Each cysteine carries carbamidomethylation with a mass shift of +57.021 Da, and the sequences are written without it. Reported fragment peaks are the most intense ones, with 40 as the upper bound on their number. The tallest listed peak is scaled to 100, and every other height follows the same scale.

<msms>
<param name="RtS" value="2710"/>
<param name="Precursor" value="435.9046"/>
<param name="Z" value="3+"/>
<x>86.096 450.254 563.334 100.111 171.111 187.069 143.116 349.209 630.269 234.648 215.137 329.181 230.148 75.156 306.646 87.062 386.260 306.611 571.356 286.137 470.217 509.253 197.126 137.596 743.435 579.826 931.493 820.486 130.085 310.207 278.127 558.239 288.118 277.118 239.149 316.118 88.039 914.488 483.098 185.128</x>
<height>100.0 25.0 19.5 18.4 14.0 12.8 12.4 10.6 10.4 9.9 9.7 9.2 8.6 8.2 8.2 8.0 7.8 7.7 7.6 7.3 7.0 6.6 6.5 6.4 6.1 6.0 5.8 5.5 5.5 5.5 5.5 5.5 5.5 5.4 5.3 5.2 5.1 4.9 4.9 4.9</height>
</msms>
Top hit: AVDAESGLLTTTK
Confidence: 90%
Modified residues: none
Monoisotopic mass: 1304.6824 Da
Intensity explained: 62%
Cleavages seen: 7 of 12
Protein match: PGF-CTERM sorting domain-containing protein (HFX_2555, I3R7M6)
Residues whose order the peaks leave open: A1-V2, A4-E5, S6-G7, T11-K13
Fragment assignments:
mz,ion
349.209,y3
450.254,y4
563.334,y5
820.486,y8
171.111,b2
286.137,b3
630.269,b7
130.085,y1-NH3
230.148,y2-H2O
931.493,y9-H2O
143.116,a2
187.069,int(DA)
197.126,int(LT-H2O)
215.137,int(LT)
288.118,int(AES)
86.096,imm. L/I
88.039,imm. D

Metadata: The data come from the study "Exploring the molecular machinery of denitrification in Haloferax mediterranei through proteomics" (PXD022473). The sample analysed here came from Haloferax mediterranei ATCC 33500. Experimental condition: strain: R-4 (ATCC 33500); material: membrane fraction (detergent micelles); genotype: wild type; treatment: anaerobic with 50 mM nitrate (denitrifying); time: 6 days anaerobic incubation; medium: 20% salt water with 0.5% yeast extract; extract: Triton X-100 solubilised membrane proteins; method: reversed-phase peptide LC, positive ESI QTOF, Auto MS/MS. Protease: trypsin. The peptide ions were fragmented by CID.